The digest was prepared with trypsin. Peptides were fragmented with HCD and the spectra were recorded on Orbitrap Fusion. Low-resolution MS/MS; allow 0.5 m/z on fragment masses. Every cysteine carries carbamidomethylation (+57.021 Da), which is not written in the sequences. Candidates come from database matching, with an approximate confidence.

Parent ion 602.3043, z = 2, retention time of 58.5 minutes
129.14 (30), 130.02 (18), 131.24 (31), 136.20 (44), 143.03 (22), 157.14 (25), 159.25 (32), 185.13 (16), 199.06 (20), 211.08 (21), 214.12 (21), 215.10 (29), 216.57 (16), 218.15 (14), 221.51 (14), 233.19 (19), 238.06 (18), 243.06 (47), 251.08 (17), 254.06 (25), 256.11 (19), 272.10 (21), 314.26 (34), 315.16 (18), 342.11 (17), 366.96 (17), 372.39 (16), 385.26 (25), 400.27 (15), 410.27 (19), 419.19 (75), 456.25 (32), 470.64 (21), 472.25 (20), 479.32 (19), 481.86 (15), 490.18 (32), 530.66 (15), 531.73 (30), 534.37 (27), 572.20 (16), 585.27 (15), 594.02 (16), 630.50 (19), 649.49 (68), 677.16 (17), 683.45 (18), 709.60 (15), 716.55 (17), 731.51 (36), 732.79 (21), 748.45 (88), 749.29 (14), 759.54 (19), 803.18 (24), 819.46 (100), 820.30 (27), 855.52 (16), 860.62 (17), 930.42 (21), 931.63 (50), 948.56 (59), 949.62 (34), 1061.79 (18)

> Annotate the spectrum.
819.46: y7, 748.45: y6, 419.19: y3, 649.49: y5, 948.56: y8, 949.62: y8 isotope, 456.25: b5, 531.73: y9^2, 820.30: y7 isotope, 534.37: y4, 157.14: y1-H2O, 385.26: b4, 143.03: b2, 256.11: b3, 410.27: y7^2, 749.29: y6 isotope

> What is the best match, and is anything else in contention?
  AAIEAVDDPFR: near certain

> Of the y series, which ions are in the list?
y3, y4, y5, y6, y7, y8 and y9.

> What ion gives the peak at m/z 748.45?
The m/z 748.45 peak is y6, meaning the last 6 residues (VDDPFR), charge 1+.